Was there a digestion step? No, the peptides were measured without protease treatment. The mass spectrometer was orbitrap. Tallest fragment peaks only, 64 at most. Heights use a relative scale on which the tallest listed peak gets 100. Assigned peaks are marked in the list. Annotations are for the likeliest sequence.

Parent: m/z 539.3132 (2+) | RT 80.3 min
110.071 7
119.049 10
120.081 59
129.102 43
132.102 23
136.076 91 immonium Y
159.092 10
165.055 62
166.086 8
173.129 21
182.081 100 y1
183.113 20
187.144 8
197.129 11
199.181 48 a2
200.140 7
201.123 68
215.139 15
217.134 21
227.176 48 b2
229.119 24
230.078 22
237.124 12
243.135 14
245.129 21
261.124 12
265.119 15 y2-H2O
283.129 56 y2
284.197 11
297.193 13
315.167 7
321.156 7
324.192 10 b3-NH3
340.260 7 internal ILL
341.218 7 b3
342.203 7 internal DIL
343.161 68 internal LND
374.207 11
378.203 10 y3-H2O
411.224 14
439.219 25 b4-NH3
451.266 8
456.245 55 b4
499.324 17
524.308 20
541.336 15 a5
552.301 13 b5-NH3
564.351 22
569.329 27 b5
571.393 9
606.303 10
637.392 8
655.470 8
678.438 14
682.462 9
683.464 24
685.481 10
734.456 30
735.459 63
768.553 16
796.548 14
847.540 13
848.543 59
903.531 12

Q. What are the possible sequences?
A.
#1 LLNDILLTY [secure, 99%]

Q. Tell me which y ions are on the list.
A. y1 and y2.

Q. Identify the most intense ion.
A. That peak, m/z 182.081, is y1: the last residue (Y), charge 1+.

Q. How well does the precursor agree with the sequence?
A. Theory gives m/z 539.3132; the error is then +0.1 ppm.

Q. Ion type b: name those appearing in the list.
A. b2, b3, b4 and b5.